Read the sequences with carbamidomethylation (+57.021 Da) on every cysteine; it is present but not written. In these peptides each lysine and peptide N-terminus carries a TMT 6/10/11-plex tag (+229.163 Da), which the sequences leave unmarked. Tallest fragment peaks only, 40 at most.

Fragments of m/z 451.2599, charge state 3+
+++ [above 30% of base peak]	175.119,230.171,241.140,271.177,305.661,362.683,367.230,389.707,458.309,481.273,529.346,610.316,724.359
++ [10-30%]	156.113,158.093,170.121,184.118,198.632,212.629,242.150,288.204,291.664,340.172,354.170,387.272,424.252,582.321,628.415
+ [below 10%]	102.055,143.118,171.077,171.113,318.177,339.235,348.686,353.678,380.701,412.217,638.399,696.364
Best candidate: HGGENVAAVLR 99%
Theoretical neutral mass: 1350.7571 Da
Cleavages seen: 10 of 10
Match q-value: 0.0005
From protein: 2-hydroxyacyl-CoA lyase 2 (ILVBL, A1L0T0)
Species: Homo sapiens
Precursor neutral mass: 1350.758 Da
Stretches of unproven order: none
Labelled peaks: y5 529.346, y4 458.309, b5²⁺ 362.683, b5 724.359, tag ion 230.171, y1 175.119, b4 610.316, b4²⁺ 305.661, b3²⁺ 241.140, b3 481.273, y2-NH3 271.177, b1 367.230, b1²⁺ 184.118, b2²⁺ 212.629, b5-NH3²⁺ 354.170, y3 387.272, a4 582.321, VAA internal 242.150, b2 424.252, y2 288.204, y1-NH3 158.093, y6 628.415, a1 339.235, a5 696.364, Imm-E 102.055, VA internal 171.113, b5-H2O²⁺ 353.678, VA-CO internal 143.118, b6²⁺ 412.217

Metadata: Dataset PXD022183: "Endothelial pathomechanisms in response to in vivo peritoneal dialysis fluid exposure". Sample from Homo sapiens. Protease used: trypsin. Tandem mass spectra were obtained on Q Exactive by means of HCD fragmentation.